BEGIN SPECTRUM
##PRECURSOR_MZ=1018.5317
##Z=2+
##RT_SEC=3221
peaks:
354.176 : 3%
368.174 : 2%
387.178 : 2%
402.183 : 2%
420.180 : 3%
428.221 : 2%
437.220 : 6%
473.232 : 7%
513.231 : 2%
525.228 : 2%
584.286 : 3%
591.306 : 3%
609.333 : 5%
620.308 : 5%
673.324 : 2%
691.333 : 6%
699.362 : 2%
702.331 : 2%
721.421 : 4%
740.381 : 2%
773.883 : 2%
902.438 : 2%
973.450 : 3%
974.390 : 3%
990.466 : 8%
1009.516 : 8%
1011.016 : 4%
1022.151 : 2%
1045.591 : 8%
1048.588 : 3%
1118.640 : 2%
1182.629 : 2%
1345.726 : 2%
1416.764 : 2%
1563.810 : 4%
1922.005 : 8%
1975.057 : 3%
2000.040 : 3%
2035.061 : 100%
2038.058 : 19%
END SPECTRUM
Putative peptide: GGSASIFANNAPGGIIN[+0.9840]FISK (35%) / GGSASIFANN[+0.9840]APGGIINFISK (25%) / GGSASIFAN[+0.9840]NAPGGIINFISK (15%)
Measured neutral mass: 2035.049 Da
Matched peaks for the first candidate:
y5: 609.333
y13: 1345.726
y14: 1416.764
y15: 1563.810
y19: 1922.005
b6: 473.232
b7: 620.308
b8: 691.333
b11: 990.466
y5-H2O: 591.306
b8-H2O: 673.324
b11-NH3: 973.450
p-H2O++: 1009.516

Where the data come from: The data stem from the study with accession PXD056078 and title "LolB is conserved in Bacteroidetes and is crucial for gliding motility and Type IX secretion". In terms of species, the sample is from Flavobacterium johnsoniae. The proteins were cleaved with trypsin. The experiment used timsTOF Pro as its mass spectrometer.